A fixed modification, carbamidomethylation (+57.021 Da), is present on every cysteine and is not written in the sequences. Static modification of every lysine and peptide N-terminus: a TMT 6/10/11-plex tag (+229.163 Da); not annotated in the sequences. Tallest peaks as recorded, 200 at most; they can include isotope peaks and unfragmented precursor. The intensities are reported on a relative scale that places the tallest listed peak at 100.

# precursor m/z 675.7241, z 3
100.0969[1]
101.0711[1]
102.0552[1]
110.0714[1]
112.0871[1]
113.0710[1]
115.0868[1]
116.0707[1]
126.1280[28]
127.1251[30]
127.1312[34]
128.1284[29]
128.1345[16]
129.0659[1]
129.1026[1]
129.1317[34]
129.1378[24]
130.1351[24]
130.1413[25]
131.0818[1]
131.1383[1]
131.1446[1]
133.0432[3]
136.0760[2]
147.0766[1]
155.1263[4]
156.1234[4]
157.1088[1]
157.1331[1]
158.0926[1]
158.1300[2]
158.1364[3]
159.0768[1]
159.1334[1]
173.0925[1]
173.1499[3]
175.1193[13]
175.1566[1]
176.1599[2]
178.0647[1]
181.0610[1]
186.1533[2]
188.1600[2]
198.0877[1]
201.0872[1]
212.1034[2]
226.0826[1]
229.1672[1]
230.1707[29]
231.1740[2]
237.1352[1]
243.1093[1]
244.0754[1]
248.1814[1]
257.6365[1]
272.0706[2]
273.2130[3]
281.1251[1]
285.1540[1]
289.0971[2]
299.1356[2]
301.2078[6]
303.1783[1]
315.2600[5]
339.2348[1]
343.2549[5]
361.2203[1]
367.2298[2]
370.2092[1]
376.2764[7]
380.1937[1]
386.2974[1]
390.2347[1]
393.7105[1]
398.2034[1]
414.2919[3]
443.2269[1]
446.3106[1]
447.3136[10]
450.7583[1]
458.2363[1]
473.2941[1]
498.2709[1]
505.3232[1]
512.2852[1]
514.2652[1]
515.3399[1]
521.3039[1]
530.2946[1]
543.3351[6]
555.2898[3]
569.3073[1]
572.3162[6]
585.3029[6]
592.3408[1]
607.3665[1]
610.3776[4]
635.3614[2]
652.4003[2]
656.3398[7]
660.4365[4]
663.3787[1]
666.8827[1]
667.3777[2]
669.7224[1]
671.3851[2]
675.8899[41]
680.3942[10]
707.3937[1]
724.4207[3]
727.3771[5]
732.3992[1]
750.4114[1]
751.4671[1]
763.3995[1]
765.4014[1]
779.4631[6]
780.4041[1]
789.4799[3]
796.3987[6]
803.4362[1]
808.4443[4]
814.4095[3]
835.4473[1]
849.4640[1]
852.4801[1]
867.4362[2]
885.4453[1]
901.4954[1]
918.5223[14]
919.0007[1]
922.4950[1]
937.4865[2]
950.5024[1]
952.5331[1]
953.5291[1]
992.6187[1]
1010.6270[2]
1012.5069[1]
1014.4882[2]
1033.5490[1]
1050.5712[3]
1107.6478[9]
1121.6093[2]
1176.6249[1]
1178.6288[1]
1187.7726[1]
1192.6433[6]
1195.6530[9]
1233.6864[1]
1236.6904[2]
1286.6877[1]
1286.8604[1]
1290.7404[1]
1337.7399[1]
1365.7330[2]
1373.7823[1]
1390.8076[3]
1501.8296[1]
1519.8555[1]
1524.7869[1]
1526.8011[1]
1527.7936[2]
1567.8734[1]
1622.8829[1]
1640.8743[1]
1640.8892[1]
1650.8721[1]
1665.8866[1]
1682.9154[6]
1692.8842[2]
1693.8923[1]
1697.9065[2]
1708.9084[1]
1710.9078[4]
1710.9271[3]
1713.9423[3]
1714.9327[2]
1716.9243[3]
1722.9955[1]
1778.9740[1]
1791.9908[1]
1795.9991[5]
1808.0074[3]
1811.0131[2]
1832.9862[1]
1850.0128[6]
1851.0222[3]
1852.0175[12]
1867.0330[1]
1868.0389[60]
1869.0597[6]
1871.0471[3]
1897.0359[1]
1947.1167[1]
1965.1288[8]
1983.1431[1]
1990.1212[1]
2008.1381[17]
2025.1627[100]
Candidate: IYEKDEEKQR
Probability correct: 90%
Calculated monoisotopic mass: 2024.1511 Da
Matched intensity: 52%
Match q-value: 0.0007
Protein's organism: Homo sapiens
Residues the ladder does not order: none
Marked peaks:
mz,ion
101.0711,immonium Q
102.0552,immonium E
112.0871,immonium R-NH3
126.1280,reporter
127.1251,reporter
127.1312,reporter
128.1284,reporter
128.1345,reporter
129.1317,reporter
129.1378,reporter
130.1351,reporter
130.1413,reporter
131.1383,reporter
131.1446,reporter
136.0760,immonium Y
157.1088,y1-H2O
158.0926,y1-NH3
175.1193,y1
230.1707,intact tag
231.1740,intact tag+i
303.1783,y2
315.2600,a1
343.2549,b1
450.7583,y5-H2O^2
607.3665,a3
635.3614,b3
660.4365,y3
669.7224,precursor-H2O^3
789.4799,y4
901.4954,y5-NH3
918.5223,y5
992.6187,b4
1033.5490,y6
1107.6478,b5
1236.6904,b6
1337.7399,a7
1365.7330,b7
1373.7823,y7-NH3
1390.8076,y7
1501.8296,y8-H2O
1519.8555,y8
1665.8866,y9-NH3
1682.9154,y9
1722.9955,b8
2025.1627,precursor

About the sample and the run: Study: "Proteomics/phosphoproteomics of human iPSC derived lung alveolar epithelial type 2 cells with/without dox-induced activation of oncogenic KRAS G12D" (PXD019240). The material is from Homo sapiens. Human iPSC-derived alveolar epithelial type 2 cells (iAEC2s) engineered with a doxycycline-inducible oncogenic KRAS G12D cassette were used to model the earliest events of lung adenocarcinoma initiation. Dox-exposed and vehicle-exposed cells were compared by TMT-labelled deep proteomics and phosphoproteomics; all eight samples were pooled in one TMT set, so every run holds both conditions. Recorded for this sample: strain: iPSC line with NKX2-1 GFP and SFTPC tdTomato reporters; material: iPSC-derived alveolar epithelial type 2 cells; genotype: doxycycline-inducible KRAS G12D in AAVS1; extract: whole proteome; tmt mix: doxycycline vs vehicle. The proteins were cleaved with trypsin. Which instrument? Q Exactive HF-X. Processing: isotope clusters collapsed and converted to charge 1; other peaks left as measured.